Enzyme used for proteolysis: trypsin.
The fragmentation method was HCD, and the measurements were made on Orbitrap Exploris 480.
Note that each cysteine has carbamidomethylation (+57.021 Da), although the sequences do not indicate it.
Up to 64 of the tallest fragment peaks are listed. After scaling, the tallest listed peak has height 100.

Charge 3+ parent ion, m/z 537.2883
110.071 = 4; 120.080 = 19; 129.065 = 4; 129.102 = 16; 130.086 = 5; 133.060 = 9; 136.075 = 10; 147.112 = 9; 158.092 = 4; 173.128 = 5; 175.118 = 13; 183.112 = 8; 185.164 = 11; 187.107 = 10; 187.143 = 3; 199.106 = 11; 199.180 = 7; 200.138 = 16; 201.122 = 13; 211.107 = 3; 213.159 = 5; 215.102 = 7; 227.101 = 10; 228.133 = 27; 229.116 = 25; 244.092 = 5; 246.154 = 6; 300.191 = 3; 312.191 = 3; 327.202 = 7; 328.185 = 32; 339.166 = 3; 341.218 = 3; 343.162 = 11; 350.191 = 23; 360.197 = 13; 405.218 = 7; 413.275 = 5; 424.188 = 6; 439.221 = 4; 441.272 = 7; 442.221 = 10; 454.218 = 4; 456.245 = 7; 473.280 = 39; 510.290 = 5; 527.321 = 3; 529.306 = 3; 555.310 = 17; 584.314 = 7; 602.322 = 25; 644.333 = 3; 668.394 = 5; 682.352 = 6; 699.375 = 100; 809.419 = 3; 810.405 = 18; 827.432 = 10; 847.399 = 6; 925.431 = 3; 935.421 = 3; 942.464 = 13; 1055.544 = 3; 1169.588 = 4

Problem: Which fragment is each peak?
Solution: 175.12: y1 +R, 246.15: y2 +A, 360.20: y3 +N, 473.28: y4 +L, 602.32: y5 +E, 699.38: y6 +P, 350.19: y6++, 827.43: y7 +Q, 942.46: y8 +D, 1055.54: y9 +I, 1169.59: y10 +N, 229.12: b2 +ID, 328.19: b3 +V, 441.27: b4 +I, 555.31: b5 +N, 668.39: b6 +I, 158.09: y1-NH3, 584.31: y5-H2O, 682.35: y6-NH3, 809.42: y7-H2O, 810.41: y7-NH3, 405.22: y7-H2O++, 925.43: y8-NH3, 211.11: b2-H2O, 201.12: a2, 300.19: a3, 413.28: a4, 185.16: int VI-CO, 187.11: int DV-CO, 199.11: int PE-CO, 200.14: int IN-CO, 213.16: int VI, 215.10: int DV, 227.10: int PE, 228.13: int IN, 244.09: int DQ, 327.20: int VIN, 341.22: int INI, 456.25: int INID

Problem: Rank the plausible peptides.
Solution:
* IDVINIDQPELNAR, firm

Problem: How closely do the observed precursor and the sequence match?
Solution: Taking 537.2897 as the calculated m/z, the error equals -2.5 ppm.